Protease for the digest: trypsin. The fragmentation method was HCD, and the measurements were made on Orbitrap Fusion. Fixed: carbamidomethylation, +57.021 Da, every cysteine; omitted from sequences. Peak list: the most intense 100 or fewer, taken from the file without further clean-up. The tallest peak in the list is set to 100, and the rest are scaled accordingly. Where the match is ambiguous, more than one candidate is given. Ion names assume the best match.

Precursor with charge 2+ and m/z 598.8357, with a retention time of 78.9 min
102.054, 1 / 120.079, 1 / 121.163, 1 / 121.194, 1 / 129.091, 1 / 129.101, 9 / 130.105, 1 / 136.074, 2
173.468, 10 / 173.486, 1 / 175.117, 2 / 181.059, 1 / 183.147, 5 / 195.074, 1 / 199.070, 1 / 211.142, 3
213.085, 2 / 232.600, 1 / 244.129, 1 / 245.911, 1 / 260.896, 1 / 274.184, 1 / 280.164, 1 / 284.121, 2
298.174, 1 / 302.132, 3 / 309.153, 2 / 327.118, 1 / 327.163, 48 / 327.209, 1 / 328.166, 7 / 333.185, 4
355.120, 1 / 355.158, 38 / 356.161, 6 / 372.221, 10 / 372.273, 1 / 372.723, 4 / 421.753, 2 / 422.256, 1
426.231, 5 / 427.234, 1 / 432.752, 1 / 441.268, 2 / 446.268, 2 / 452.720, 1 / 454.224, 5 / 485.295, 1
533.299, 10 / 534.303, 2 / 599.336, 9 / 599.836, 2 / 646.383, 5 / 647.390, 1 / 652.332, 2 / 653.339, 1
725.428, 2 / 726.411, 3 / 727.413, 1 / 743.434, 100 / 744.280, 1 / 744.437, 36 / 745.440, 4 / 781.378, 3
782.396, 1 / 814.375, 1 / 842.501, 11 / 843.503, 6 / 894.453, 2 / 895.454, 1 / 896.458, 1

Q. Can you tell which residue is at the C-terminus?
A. That is arginine (R).

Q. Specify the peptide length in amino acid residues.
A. Peptide length = 12 residues.

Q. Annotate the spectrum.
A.
743.434 y7
327.163 a4
355.158 b4
744.437 y7+i
842.501 y8
372.221 y7²⁺
533.299 y5
328.166 a4+i
356.161 b4+i
843.503 y8+i
426.231 a5
183.147 internal PL-CO
646.383 y6
454.224 b5
372.723 y7²⁺+i
333.185 y3
745.440 y7+2i
726.411 y7-NH3
211.142 internal PL
421.753 y8²⁺
175.117 y1
534.303 y5+i
446.268 y4
725.428 y7-H2O
298.174 internal PLS
280.164 internal PLS-H2O
427.234 a5+i
727.413 y7-NH3+i
422.256 y8²⁺+i
647.390 y6+i
181.059 b2-H2O
244.129 internal SGV
199.070 b2

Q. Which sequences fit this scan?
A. (pyro)-QSGVVPLSIGTR, probability 0.99

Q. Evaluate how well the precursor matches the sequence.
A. The theoretical value, m/z 598.8353, yields a relative error of +0.6 ppm.

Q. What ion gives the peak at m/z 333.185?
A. The signal at m/z 333.185 is annotated y3: the last 3 residues (GTR), charge 1+.